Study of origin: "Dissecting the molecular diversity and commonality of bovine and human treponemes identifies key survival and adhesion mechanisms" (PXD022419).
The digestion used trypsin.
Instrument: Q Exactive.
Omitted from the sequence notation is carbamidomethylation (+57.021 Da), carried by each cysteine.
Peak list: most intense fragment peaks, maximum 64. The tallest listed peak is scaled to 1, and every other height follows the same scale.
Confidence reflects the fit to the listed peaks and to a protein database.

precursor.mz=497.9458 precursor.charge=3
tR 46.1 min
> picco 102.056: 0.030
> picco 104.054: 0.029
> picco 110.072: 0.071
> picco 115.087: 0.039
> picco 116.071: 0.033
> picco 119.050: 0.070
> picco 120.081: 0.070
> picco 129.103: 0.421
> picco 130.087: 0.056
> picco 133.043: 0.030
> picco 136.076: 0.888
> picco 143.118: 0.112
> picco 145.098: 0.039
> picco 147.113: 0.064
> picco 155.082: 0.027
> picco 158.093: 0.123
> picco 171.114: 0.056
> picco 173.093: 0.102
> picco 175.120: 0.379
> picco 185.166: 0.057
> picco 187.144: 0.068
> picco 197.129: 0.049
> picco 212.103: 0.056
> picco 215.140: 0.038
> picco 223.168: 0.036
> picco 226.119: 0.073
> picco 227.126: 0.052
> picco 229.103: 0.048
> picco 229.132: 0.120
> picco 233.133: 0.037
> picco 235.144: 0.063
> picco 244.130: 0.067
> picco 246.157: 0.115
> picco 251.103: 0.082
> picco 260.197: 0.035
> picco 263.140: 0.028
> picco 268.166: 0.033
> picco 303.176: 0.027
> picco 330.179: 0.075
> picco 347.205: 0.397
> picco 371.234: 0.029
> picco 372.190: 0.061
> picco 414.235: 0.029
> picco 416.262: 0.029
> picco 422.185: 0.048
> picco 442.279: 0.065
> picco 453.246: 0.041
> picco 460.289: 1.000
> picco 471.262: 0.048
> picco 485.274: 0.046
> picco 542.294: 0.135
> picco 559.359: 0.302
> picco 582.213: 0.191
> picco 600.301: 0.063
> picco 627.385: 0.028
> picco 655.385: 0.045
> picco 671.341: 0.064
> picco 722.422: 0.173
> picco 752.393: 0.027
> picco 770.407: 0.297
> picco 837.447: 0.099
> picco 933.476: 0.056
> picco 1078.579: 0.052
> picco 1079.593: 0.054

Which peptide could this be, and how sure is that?
1. VADKGAIDYVLTAR (high)

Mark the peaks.
* 460.29 = y4
* 136.08 = imm(Y)
* 347.21 = y3
* 175.12 = y1
* 559.36 = y5
* 770.41 = b8
* 722.42 = y6
* 542.29 = b6
* 158.09 = y1-NH3
* 229.13 = y2-NH3
* 246.16 = y2
* 143.12 = a2
* 173.09 = internal TA
* 837.45 = y7
* 330.18 = y3-NH3
* 187.14 = internal LT-CO
* 244.13 = internal DK
* 442.28 = y4-H2O
* 372.19 = internal ADKG
* 171.11 = b2
* 933.48 = b9
* 227.13 = b5-H2O++
* 197.13 = internal LT-H2O
* 471.26 = b5
* 655.39 = b7
* 453.25 = b5-H2O
* 145.10 = internal TA-CO
* 215.14 = internal LT
* 414.24 = b4
* 263.14 = b6-NH3++
* 627.39 = a7
* 155.08 = internal TA-H2O
* 752.39 = b8-H2O

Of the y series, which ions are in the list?
y1, y2, y3, y4, y5, y6 and y7.

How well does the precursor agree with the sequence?
The mass error is +4.2 ppm, as the calculated m/z is 497.9437.

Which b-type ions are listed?
b2, b4, b5, b6, b7, b8 and b9.